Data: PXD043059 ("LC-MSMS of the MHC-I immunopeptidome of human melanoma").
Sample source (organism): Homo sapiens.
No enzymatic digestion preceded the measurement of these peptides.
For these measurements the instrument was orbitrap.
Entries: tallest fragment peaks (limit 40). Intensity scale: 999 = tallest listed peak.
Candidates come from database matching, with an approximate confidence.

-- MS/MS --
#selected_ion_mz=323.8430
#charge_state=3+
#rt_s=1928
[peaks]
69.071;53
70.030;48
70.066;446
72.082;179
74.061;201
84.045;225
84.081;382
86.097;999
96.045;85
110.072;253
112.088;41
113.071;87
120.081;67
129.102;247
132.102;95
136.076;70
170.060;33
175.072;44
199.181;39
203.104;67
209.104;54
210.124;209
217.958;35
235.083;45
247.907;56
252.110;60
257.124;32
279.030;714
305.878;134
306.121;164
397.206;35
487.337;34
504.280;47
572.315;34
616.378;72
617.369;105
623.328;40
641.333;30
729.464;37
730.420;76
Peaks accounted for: 86.097 = L/I immonium | 110.072 = H immonium | 84.045 = E-18 immonium | 74.061 = a1 | 617.369 = y5 | 132.102 = y1 | 504.280 = y4 | 112.088 = R-17 immonium
Best hit: TNHIRESL
Match confidence: 0.90
Modified residues: none
Calculated monoisotopic mass: 968.5039 Da
Share of listed intensity explained: 35%
Backbone bonds with an ion: 3 of 7
Protein match: Dynamin-2 (DNM2, P50570)
Residues: 286-293
Species: Homo sapiens
Neutral mass: 968.507 Da